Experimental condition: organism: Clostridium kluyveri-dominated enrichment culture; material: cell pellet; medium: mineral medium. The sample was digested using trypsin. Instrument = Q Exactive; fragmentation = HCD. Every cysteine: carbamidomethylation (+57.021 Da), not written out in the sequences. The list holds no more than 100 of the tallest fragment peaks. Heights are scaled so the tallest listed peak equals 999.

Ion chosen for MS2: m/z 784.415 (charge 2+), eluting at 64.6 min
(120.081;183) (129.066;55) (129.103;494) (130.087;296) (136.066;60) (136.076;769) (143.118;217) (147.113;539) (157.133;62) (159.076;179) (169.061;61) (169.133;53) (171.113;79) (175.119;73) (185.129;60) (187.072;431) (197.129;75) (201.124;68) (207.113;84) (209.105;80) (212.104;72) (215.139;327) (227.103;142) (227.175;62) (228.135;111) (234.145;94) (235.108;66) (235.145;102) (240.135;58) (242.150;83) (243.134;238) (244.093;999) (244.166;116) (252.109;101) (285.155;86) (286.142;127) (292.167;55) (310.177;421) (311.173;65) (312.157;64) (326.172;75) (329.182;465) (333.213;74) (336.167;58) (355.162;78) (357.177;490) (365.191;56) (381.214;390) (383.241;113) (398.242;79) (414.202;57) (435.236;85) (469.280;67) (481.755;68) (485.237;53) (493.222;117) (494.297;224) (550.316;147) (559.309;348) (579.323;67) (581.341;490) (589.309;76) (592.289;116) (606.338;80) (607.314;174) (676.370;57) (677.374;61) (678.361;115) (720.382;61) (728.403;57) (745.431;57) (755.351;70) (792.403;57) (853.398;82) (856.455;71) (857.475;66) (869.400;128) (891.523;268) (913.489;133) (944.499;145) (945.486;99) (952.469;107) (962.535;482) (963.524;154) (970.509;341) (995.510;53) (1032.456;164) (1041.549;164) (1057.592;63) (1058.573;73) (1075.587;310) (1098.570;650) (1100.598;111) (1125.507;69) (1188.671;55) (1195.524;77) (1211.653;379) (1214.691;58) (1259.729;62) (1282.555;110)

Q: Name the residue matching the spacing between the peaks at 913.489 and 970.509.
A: gap=57.020; residue=glycine (G); residue mass=57.021

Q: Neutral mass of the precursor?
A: 1566.815 Da; that is (m/z − 1.00728) times 2.

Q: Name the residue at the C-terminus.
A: Lysine (K).

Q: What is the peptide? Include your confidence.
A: DAGIIGAGGAGFPTHVK
Posterior probability: 0.99

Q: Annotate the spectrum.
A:
| m/z | ion |
|---|---|
| 120.081 | imm F |
| 129.103 | y1-H2O |
| 130.087 | y1-NH3 |
| 147.113 | y1 |
| 159.076 | a2 |
| 169.061 | b2-H2O |
| 187.072 | b2 |
| 242.150 | internal AGI |
| 244.093 | b3 |
| 329.182 | a4 |
| 336.167 | internal PTH |
| 357.177 | b4 |
| 383.241 | y3 |
| 435.236 | internal PTHV |
| 581.341 | y5 |
| 728.403 | y6 |
| 913.489 | y9 |
| 970.509 | y10 |
| 1041.549 | y11 |
| 1098.570 | y12 |
| 1211.653 | y13 |

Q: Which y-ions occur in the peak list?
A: y1, y3, y5, y6, y9, y10, y11, y12 and y13.

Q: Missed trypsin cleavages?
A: None.

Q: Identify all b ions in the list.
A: b2, b3 and b4.